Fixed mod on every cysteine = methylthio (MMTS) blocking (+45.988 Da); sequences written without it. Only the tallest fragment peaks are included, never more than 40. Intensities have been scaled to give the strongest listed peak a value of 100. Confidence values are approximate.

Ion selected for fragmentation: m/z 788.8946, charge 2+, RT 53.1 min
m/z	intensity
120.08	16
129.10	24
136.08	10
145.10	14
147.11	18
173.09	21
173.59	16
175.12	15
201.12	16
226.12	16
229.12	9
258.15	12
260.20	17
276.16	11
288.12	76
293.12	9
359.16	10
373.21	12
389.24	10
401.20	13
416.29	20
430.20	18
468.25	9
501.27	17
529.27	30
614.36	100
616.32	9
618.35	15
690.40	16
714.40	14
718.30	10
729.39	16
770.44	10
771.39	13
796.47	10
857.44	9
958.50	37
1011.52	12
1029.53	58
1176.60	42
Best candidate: TADLFATQDPQIEK
How sure: high, 99%
Not ruled out: n/a
Chemical formula: C69H109N17O25
Monoisotopic mass: 1575.7781 Da
Mass error: -2.2 ppm
Bonds covered: 11 of 13
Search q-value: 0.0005
Protein: Estradiol 17-beta-dehydrogenase 11 (Hsd17b11, Q9EQ06)
Position in protein: 126-139
Precursor neutral mass: 1575.775 Da
Stretches of unproven order: T1-A2, P10-Q11
Fragment ions: imm F (120.08), y1-H2O (129.10), a2 (145.10), y1 (147.11), b2 (173.09), int DL-CO (201.12), int PQ (226.12), int DL (229.12), y2-H2O (258.15), y2 (276.16), b3 (288.12), a4 (373.21), y3 (389.24), b4 (401.20), int PQIE (468.25), y5 (614.36), y6 (729.39), y7 (857.44), y8 (958.50), y9-H2O (1011.52), y9 (1029.53), y10 (1176.60)

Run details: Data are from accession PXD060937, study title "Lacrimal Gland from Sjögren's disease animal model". Derived from Mus musculus. Experimental condition: material: lacrimal gland; strain: BALB/c; health: healthy control; time: 38 weeks of age; extract: urea lysate, S-Trap tryptic digest. Proteins were digested with trypsin. The peptide ions were fragmented by HCD; the mass spectrometer was Orbitrap Fusion ETD.